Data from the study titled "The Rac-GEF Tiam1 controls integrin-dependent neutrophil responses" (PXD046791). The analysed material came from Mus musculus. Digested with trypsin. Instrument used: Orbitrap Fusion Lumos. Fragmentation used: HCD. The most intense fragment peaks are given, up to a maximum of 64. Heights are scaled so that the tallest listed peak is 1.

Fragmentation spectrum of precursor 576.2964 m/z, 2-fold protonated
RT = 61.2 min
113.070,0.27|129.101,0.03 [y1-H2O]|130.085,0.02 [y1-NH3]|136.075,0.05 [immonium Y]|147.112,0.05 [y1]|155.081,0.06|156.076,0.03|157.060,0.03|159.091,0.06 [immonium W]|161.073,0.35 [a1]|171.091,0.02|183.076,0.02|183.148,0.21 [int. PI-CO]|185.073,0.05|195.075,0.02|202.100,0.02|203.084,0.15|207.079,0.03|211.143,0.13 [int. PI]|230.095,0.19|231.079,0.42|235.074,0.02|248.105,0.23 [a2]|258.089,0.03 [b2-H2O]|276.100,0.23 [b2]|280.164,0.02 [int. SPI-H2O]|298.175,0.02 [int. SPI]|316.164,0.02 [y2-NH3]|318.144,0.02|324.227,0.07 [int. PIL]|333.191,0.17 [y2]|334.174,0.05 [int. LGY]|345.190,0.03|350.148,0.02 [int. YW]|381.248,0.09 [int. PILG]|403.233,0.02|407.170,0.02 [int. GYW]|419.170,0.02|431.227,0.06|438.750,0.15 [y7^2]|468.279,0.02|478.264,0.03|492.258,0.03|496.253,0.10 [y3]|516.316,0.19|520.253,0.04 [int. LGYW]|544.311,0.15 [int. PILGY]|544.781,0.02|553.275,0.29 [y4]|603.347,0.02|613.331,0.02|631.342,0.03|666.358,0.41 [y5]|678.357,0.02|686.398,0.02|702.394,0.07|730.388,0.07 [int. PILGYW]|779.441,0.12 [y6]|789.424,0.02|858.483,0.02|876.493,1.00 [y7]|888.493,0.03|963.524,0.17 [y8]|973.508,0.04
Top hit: [+57.0215]-MSPILGYWK
Conf.: tentative
Other candidates: M[+57.0215]SPILGYWK (speculative)
The peaks do not settle the modification site.
Source protein: Glutathione S-transferase class-mu 26 kDa isozyme (P08515)